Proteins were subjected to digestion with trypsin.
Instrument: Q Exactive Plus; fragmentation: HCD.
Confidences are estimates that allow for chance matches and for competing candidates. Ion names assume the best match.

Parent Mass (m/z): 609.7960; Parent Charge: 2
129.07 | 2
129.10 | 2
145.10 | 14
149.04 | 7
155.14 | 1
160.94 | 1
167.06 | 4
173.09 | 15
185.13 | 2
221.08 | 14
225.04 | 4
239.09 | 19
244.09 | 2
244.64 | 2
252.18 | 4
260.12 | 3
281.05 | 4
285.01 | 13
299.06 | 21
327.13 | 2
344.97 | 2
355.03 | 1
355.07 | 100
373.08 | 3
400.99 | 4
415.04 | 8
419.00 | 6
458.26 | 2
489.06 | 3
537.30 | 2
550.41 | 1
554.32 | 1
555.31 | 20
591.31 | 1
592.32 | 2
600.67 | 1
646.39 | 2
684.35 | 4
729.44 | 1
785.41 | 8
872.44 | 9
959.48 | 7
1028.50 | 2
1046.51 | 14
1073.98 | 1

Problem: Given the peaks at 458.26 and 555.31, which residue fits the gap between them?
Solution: The gap equals 97.05 and corresponds to proline (P), which has a residue mass of 97.05.

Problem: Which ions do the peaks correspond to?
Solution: 145.10 (a2); 173.09 (b2); 185.13 (y1); 260.12 (b3); 458.26 (y4); 537.30 (y5-H2O); 555.31 (y5); 684.35 (y6); 785.41 (y7); 872.44 (y8); 959.48 (y9); 1028.50 (y10-H2O); 1046.51 (y10)

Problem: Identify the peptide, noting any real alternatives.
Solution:
1) TASSSTEPSVSR[Label:13C(6)15N(4)] (99%)

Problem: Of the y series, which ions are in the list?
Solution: y1, y4, y5, y6, y7, y8, y9 and y10.

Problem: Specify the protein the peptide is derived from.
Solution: Oxysterol-binding protein-related protein 6 (OSBPL6, Q9BZF3), residues 42 to 53.

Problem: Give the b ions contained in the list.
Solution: b2 and b3.